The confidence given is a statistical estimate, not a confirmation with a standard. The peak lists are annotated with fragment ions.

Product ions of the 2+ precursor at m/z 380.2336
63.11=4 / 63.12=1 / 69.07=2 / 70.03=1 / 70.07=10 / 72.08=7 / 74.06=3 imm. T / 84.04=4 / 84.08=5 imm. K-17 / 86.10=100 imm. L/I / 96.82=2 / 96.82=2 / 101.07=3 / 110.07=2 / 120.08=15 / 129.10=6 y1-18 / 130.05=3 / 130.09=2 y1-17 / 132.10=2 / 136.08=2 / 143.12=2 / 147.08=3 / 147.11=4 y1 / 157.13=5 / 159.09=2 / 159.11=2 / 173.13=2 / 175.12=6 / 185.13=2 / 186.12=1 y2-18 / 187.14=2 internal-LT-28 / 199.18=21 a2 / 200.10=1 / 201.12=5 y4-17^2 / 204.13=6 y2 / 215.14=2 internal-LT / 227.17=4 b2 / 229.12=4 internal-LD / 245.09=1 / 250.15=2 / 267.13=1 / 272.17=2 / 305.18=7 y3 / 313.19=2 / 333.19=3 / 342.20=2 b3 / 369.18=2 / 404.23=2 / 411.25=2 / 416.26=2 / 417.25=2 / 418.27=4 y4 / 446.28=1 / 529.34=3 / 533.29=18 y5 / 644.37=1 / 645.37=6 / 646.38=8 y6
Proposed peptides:
1. LLDLTGK (prob. 0.99)
Theoretical neutral mass: 758.4538 Da; Precursor error: -1.5 ppm; Share of listed intensity explained: 63%; Backbone bonds with an ion: 6 of 6; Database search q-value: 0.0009; Precursor neutral mass: 758.453 Da

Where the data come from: Sample details: organism: Synechococcus; treatment: cyanophage infection. Proteolysis: trypsin. The peptide ions were fragmented by HCD; the mass spectrometer was Q Exactive.